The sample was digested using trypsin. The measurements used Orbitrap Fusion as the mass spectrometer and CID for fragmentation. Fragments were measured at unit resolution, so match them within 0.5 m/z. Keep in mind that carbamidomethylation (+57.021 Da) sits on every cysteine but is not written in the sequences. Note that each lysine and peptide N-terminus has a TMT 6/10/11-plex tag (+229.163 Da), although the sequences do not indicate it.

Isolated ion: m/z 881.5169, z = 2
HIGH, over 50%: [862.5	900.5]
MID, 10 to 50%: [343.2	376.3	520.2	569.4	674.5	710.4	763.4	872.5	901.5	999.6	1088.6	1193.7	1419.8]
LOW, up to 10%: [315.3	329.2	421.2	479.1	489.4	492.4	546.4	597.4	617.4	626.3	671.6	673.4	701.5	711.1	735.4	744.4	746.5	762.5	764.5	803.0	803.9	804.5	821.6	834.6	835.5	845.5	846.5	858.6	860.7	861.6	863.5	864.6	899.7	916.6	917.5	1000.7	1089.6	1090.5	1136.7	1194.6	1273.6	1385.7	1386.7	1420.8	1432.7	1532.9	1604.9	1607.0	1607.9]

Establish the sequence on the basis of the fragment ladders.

Converting the precursor at m/z 881.5169 (2+) to neutral mass gives 1761.019 Da.

y series, C-terminal end first, starting from the mass of water plus a proton (19.018):
y1 376.3: +357.3 = K(+229.16)
y2 489.4: +113.1 = L/I
y3 546.4: +57.0 = G
y4 617.4: +71.0 = A
y5 674.5: +57.1 = G
y7 900.5: +226.0 = a gap that could be E + P, or L/I + L/I
y8 999.6: +99.1 = V
y9 1136.7: +137.1 = H
y10 1193.7: +57.0 = G
y12 1419.8: +226.1 = a gap that could be E + P, or L/I + L/I
Step from the final y ion to the whole peptide (MH+): 342.2 = L/I with the terminal +229.16

b ladder, starting at 1.007 for a proton, read from the N-terminus:
b1 343.2: +342.2 = L/I with the terminal +229.16
b3 569.4: +226.2 = a gap that could be E + P, or L/I + L/I
b4 626.3: +56.9 = G
b5 763.4: +137.1 = H
b6 862.5: +99.1 = V
b8 1088.6: +226.1 = a gap that could be E + P, or L/I + L/I
b ion 1273.6: +185.0 = a gap that could be A + N, or G + Q
b ion 1386.7: +113.1 = L/I
How far from the last b ion to MH+ minus water? 357.3 = K(+229.16)

So far the sequence reads L[226.2]GHV[226.1]GAGLK, with masses in place of the unread parts. I and L are not distinguished.

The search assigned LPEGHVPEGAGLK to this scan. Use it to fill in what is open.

226.2: PE, 226.095 by calculation
226.1: PE, 226.095 by calculation
Its calculated mass is 1761.019 Da, and the precursor gives 1761.019.

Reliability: very high, 99%
Peaks accounted for:
315.3 a1
343.2 b1
376.3 y1
489.4 y2
546.4 y3
569.4 b3
597.4 y10^2
617.4 y4
626.3 b4
674.5 y5
710.4 y12^2
735.4 a5
763.4 b5
764.5 b5 iso1
834.6 a6
845.5 b6-NH3
862.5 b6
863.5 b6 iso1
872.5 p-H2O^2
900.5 y7
901.5 y7 iso1
999.6 y8
1000.7 y8 iso1
1088.6 b8
1089.6 b8 iso1
1136.7 y9
1193.7 y10
1194.6 y10 iso1
1273.6 b11
1386.7 b12
1419.8 y12
1420.8 y12 iso1